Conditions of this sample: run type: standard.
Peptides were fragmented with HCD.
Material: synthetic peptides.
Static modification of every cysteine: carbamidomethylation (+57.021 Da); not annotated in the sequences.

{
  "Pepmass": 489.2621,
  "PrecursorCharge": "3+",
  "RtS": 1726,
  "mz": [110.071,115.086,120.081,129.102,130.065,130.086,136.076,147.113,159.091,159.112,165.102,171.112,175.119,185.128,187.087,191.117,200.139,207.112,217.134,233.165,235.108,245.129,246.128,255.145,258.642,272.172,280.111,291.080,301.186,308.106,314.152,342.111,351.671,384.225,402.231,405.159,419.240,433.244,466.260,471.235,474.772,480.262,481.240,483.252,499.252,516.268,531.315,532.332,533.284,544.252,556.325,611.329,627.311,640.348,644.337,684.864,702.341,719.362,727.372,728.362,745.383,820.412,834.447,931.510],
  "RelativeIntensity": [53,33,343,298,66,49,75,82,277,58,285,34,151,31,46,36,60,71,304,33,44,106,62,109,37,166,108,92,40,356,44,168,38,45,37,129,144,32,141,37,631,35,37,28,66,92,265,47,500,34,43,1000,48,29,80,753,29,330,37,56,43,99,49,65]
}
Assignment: PFCIPPRSAAPPR, 99%
Elemental formula: C66H104N20O16S
Monoisotopic mass: 1464.7660 Da
Error: -1.0 ppm
Bonds covered: 6 of 12
Observed mass: 1464.764 Da
Annotation: imm F at 120.081 | y_1 at 175.119 | a_2 at 217.134 | b_2 at 245.129 | y_2-NH3 at 255.145 | y_2 at 272.172 | int FC-CO at 280.111 | int FC at 308.106 | b_3 at 405.159 | y_9-NH3²⁺ at 466.260 | y_9²⁺ at 474.772 | y_10²⁺ at 531.315 | y_11²⁺ at 611.329 | y_12²⁺ at 684.864 | y_9-NH3 at 931.510